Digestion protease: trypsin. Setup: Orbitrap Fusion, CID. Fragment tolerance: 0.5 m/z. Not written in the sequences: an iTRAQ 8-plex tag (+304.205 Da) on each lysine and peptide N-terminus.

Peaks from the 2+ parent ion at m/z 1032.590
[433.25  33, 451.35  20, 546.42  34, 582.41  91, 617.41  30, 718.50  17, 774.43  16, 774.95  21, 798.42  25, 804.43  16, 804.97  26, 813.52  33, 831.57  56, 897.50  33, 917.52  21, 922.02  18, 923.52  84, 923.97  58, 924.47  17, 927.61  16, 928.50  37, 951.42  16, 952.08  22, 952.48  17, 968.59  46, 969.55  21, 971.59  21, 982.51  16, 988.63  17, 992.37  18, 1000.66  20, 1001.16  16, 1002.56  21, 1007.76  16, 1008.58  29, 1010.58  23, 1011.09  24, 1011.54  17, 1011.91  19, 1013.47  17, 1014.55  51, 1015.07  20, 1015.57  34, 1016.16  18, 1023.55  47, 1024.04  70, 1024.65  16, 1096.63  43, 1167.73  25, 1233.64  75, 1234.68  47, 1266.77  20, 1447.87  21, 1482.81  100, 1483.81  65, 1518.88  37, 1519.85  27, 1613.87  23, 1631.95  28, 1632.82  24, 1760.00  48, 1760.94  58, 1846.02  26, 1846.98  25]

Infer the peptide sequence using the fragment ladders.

Precursor m/z 1032.590 at 2+ works out to 2063.165 Da neutral mass.

Reading from the C-terminal end, the y series starts at water plus a proton (19.018):
y1 451.35: +432.33 = K(+304.21)
y2 582.41: +131.06 = M
y4 798.42: +216.01 = a gap, perhaps C + L/I, or D + T, or E + S
y5 897.50: +99.08 = V
y7 1096.63: +199.13 = a gap, perhaps A + Q
y8 1233.64: +137.01 = H
y10 1447.87: +214.23 = a gap, perhaps D + V, or L/I + T
y11 1518.88: +71.01 = A
y12 1631.95: +113.07 = L/I
Going from the last y ion to the whole peptide (MH+): 432.22 = Q with the terminal +304.21

From the N-terminus, the b series, with one proton (1.007) as its origin:
b1 433.25: +432.24 = Q with the terminal +304.21
b2 546.42: +113.17 = L/I
b3 617.41: +70.99 = A
b4 718.50: +101.09 = T
b5 831.57: +113.07 = L/I
b6 968.59: +137.02 = H
b8 1167.73: +199.14 = a gap, perhaps A + Q
b9 1266.77: +99.04 = V
b11 1482.81: +216.04 = a gap, perhaps C + L/I, or D + T, or E + S
b12 1613.87: +131.06 = M
From: last b ion; to: whole peptide (MH+ - H2O); difference: 432.29 = K(+304.21)

Partial sequence: QLATLH[199.14 Da]V[216.04 Da]MK. L is written for L/I.

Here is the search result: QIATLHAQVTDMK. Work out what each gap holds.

Gap 199.14 -> AQ (199.096)
Gap 216.04 -> TD (216.075)
Total: 2063.166 Da calculated, 2063.165 Da from the precursor.

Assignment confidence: firm, 99%
Assigned peaks:
* 433.25 = b1
* 451.35 = y1
* 546.42 = b2
* 582.41 = y2
* 617.41 = b3
* 718.50 = b4
* 798.42 = y4
* 813.52 = b5-H2O
* 831.57 = b5
* 897.50 = y5
* 968.59 = b6
* 969.55 = b6 isotope
* 1008.58 = y6-NH3
* 1024.04 = p-H2O++
* 1096.63 = y7
* 1167.73 = b8
* 1233.64 = y8
* 1234.68 = y8 isotope
* 1266.77 = b9
* 1447.87 = y10
* 1482.81 = b11
* 1483.81 = b11 isotope
* 1518.88 = y11
* 1519.85 = y11 isotope
* 1613.87 = b12
* 1631.95 = y12
* 1632.82 = y12 isotope